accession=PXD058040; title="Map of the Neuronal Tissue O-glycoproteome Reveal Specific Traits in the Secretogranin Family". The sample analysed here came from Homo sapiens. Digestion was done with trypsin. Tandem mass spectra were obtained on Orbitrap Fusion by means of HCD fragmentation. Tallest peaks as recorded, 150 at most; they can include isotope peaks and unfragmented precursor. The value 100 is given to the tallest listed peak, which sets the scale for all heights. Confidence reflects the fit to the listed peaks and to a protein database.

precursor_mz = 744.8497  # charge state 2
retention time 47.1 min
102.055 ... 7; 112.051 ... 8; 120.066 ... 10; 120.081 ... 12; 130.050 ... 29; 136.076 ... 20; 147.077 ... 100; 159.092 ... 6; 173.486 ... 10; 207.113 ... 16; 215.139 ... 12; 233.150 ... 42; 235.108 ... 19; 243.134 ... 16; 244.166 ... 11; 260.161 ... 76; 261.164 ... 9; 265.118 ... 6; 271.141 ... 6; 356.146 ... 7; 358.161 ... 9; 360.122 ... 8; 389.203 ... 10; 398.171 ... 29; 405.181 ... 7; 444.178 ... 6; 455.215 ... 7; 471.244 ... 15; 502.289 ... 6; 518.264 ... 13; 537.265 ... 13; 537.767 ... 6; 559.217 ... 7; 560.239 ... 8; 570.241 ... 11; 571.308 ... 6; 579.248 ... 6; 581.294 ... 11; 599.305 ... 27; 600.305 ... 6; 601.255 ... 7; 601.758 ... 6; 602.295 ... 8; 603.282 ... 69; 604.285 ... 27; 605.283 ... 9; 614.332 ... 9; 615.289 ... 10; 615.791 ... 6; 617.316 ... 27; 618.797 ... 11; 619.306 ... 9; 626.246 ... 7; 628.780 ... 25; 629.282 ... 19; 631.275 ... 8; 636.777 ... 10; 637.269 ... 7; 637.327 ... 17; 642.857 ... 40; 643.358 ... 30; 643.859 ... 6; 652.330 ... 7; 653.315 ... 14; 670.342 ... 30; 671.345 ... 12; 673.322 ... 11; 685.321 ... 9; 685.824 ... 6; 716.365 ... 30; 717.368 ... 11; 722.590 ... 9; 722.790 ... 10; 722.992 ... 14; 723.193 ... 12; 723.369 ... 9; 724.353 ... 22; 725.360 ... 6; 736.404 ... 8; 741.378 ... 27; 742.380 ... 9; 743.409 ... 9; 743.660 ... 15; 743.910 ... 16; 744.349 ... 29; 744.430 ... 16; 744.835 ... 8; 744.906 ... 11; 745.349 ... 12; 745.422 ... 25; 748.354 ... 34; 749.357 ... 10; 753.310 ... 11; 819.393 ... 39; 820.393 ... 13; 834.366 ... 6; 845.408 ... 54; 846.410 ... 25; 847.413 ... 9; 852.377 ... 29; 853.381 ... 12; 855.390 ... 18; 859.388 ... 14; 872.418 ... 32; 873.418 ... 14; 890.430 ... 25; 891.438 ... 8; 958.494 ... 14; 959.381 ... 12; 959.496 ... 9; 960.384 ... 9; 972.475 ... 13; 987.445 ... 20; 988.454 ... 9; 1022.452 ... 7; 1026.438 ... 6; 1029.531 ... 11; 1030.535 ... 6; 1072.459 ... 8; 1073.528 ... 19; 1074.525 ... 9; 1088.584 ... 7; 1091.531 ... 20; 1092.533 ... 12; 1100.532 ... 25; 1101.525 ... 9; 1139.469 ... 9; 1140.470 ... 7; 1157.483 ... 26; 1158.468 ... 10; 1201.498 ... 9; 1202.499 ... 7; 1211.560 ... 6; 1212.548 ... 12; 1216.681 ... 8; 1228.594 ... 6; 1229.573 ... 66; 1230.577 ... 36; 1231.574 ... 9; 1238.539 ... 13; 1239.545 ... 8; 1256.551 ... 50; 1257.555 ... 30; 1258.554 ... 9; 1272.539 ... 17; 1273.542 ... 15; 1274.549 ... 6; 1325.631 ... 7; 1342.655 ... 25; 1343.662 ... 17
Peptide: SFYPEEVSSMVLT (secure)
Mods: none
Molecular formula: C67H101N13O23S
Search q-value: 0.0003
Protein match: Heat shock cognate 71 kDa protein (HSPA8, P11142)
Protein positions: 113-125
Species: Homo sapiens
Specificity: one end was not made by the enzyme
Interpreted peaks:
ion	m/z
y1-H2O	102.055
y1	120.066
F immonium	120.081
Y immonium	136.076
a2	207.113
y2-H2O	215.139
y2	233.150
b2	235.108
int(PEE)	356.146
int(EEV)	358.161
b3	398.171
int(VSSM)	405.181
int(PEEV)	455.215
int(PEEVSS)	629.282
y6	637.327
b6	753.310
b7-H2O	834.366
b7	852.377
b7 13C	853.381
b9	1026.438
y10-H2O	1073.528
y10-H2O 13C	1074.525
y10	1091.531
y10 13C	1092.533
b10-H2O	1139.469
b10-H2O 13C	1140.470
b10	1157.483
b11-H2O	1238.539
b11-H2O 13C	1239.545
b11	1256.551
b11 13C	1257.555
b11 13C2	1258.554